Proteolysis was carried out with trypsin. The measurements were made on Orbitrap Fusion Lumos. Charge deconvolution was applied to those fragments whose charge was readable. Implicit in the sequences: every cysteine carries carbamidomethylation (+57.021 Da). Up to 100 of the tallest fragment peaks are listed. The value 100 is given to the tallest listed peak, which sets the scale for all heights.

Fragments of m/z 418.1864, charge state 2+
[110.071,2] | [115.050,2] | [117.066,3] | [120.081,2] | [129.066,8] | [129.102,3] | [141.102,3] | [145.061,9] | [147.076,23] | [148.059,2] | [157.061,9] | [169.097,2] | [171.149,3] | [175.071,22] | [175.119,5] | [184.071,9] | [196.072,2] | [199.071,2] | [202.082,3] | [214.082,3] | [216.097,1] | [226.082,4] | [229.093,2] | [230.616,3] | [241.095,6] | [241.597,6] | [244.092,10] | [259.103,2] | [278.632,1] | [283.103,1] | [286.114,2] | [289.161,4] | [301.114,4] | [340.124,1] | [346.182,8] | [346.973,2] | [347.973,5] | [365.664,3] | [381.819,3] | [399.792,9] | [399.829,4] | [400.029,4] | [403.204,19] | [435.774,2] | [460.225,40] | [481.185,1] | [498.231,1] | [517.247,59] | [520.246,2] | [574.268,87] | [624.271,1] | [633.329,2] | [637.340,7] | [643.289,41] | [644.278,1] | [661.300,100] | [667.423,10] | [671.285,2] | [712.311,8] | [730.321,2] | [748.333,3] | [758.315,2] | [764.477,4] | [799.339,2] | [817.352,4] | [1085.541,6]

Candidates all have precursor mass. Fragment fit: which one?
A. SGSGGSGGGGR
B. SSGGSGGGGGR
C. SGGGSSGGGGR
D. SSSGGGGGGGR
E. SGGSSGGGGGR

Choice D (SSSGGGGGGGR). Matched ions (b and y): 6 for A, 9 for B, 8 for C, 11 for D and 9 for E.

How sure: near certain
Peak identities:
* 115.050 = internal GG
* 117.066 = internal SG-CO
* 145.061 = internal SG
* 147.076 = a_2
* 157.061 = b_2-H2O
* 175.071 = b_2
* 175.119 = y_1
* 184.071 = internal SGG-H2O
* 202.082 = internal SGG
* 229.093 = internal GGGG
* 230.616 = y_6 2+
* 244.092 = b_3-H2O
* 259.103 = internal SGGG
* 289.161 = y_3
* 301.114 = b_4-H2O
* 346.182 = y_4
* 365.664 = y_10-H2O 2+
* 403.204 = y_5
* 460.225 = y_6
* 517.247 = y_7
* 574.268 = y_8
* 643.289 = y_9-H2O
* 644.278 = y_9-NH3
* 661.300 = y_9
* 730.321 = y_10-H2O
* 748.333 = y_10